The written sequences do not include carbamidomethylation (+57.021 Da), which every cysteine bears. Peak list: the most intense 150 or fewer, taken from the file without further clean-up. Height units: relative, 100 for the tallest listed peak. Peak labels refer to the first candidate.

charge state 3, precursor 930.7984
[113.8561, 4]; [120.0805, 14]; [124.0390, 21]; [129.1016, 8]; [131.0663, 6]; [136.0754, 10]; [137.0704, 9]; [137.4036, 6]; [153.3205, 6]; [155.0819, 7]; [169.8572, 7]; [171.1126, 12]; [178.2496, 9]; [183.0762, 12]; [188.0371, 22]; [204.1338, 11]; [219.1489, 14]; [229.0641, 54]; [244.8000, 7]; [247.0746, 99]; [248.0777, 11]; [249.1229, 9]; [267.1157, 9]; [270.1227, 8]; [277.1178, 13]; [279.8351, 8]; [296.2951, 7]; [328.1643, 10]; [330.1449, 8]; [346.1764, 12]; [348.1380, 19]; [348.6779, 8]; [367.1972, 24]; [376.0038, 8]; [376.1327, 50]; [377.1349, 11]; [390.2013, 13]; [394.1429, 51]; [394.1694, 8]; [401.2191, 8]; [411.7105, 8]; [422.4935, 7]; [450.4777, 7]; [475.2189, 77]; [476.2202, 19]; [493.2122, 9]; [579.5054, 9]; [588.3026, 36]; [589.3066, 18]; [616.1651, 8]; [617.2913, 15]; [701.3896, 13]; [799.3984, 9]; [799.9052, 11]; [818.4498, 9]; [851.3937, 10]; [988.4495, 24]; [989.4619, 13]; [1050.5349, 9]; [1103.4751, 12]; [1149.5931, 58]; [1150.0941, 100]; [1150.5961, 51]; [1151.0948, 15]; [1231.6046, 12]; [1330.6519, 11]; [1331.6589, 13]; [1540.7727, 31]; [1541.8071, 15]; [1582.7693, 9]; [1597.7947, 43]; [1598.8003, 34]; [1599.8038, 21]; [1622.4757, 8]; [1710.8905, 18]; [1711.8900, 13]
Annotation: {"204.1338": "y2", "367.1972": "y3", "617.2913": "y5", "851.3937": "y7", "988.4495": "y8", "1103.4751": "y9", "1330.6519": "y11", "1540.7727": "y13", "1597.7947": "y14", "799.3984": "y14²⁺", "1710.8905": "y15", "1050.5349": "y18²⁺", "1149.5931": "y20²⁺", "247.0746": "b2", "394.1429": "b3", "493.2122": "b4", "129.1016": "y1-H2O", "183.0762": "b2-CH4SO", "229.0641": "b2-H2O", "330.1449": "b3-CH4SO", "376.1327": "b3-H2O", "155.0819": "internal GP", "171.1126": "internal IG", "249.1229": "internal TF", "277.1178": "internal FE", "328.1643": "internal PTF-H2O", "346.1764": "internal PTF", "390.2013": "internal FEI", "475.2189": "internal PTFE", "588.3026": "internal PTFEI", "701.3896": "internal PTFEII", "120.0805": "immonium F", "136.0754": "immonium Y", "248.0777": "b2+i", "377.1349": "b3-H2O+i", "476.2202": "internal PTFE+i", "589.3066": "internal PTFEI+i", "799.9052": "y14²⁺+i", "1150.0941": "y20²⁺+i", "1150.5961": "y20²⁺+2i", "1151.0948": "y20²⁺+3i", "1331.6589": "y11+i", "1598.8003": "y14+i", "1599.8038": "y14+2i", "1711.8900": "y15+i"}
Sequences that fit: {"(ac)-GM(ox)FVPTFEIIGPIKVDHAYSYYGK": "85%", "another sequence or form": "15%"}
Mods: acetylation on the N-terminus and oxidation on M2 | Elemental formula: C133H192N28O36S | Monoisotopic mass: 2789.3775 Da | Error: -1.5 ppm | Backbone bonds with an ion: 14 of 23

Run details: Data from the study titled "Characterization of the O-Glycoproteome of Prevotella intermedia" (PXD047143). The sample was sourced from Prevotella intermedia ATCC 25611 = DSM 20706. Experimental condition: strain: ATCC 25611. Protease: trypsin. Instrument used: Orbitrap Fusion Lumos.